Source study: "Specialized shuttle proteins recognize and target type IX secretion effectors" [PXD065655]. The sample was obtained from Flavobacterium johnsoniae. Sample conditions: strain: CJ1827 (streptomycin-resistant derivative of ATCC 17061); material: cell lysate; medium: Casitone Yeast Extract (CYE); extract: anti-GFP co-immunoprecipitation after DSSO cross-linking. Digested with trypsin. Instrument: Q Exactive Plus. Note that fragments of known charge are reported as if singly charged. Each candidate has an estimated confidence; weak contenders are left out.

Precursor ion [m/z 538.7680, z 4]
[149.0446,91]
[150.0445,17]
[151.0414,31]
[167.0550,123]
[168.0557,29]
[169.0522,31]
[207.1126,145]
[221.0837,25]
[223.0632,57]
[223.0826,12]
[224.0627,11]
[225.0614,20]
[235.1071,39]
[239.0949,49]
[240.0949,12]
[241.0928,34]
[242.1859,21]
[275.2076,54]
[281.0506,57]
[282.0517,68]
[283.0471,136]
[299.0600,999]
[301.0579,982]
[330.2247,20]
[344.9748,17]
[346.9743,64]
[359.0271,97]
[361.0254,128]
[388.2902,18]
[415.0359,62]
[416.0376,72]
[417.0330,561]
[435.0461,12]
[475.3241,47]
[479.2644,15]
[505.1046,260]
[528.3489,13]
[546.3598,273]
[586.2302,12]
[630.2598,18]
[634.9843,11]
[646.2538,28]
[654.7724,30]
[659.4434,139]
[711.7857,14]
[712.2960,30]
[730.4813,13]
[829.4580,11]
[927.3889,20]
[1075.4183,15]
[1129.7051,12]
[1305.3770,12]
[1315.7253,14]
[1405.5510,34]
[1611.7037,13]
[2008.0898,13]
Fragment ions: y2 275.2076, y3 388.2902, y4 475.3241, y5 546.3598, y6 659.4434, y6++ 330.2247, y7 730.4813, b2 235.1071, b11++ 654.7724, b12++ 711.7857, y5-H2O 528.3489, b11-NH3++ 646.2538, b12-NH3 1405.5510, a2 207.1126
Sequence: AYM(ox)NSVHPDYNNAIASLKK
Conf.: strong
Alternatives: nothing close
Precursor error: +0.5 ppm | Backbone bonds with an ion: 8 of 18 | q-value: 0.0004 | Protein: Tetratricopeptide repeat-containing protein (SAMN05444388_1117, A0A1M5T6F1) | Location: 131-149 | Neutral mass: 2151.043 Da | Residues whose order the peaks leave open: A1-Y2, M3-N11